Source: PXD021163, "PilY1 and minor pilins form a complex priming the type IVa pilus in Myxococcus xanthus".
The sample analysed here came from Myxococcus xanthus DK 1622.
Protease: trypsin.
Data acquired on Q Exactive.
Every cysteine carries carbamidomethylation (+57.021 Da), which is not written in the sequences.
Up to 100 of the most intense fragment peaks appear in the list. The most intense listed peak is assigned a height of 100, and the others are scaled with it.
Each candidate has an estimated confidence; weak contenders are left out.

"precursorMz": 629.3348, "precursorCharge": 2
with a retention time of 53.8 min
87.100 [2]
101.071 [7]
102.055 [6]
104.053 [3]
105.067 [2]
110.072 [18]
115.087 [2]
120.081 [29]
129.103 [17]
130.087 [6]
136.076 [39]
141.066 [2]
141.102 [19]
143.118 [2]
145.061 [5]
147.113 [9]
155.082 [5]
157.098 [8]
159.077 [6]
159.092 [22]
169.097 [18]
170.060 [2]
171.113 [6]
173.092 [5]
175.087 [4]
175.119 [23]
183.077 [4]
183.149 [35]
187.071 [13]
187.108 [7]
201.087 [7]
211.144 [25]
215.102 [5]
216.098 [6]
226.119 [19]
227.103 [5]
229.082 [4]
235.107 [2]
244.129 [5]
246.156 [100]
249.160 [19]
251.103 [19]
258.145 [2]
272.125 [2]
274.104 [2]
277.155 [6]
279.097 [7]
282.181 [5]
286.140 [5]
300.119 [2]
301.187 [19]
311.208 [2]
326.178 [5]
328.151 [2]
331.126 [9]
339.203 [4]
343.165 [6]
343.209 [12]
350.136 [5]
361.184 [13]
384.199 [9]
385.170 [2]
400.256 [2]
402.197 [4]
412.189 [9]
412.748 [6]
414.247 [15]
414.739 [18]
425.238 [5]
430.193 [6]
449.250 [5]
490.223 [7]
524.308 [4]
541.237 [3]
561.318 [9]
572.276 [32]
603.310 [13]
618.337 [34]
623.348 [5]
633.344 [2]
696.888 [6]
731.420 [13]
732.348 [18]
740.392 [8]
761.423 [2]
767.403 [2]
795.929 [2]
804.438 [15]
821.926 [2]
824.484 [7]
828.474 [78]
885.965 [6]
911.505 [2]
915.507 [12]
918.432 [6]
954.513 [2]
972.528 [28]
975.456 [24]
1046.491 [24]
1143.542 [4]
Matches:
* ADVGSPLGFAPAR [almost certain]
Theoretical neutral mass: 1256.6513 Da
Precursor error: +2.9 ppm
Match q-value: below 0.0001
From protein: Glycerophosphoryl diester phosphodiesterase family protein (MXAN_5810, Q1D076)
Protein positions: 73-85
Organism: Myxococcus xanthus
Precursor neutral mass: 1256.655 Da
Stretches of unproven order: A1-D2
Explained peaks: 246.156 = y2+, 828.474 = y8+, 618.337 = y6+, 120.081 = immonium F, 972.528 = y10+, 175.119 = y1+, 226.119 = internal VGS-H2O, 414.739 = y8++, 414.247 = y4+, 731.420 = y7+, 187.071 = b2+, 915.507 = y9+, 343.209 = y3+, 561.318 = y5+, 343.165 = b4+, 159.077 = a2+, 430.193 = b5+, 449.250 = y9-H2O++, 286.140 = b3+, 244.129 = internal VGS, 402.197 = a5+, 954.513 = y10-H2O+, 272.125 = internal DVG, 258.145 = a3+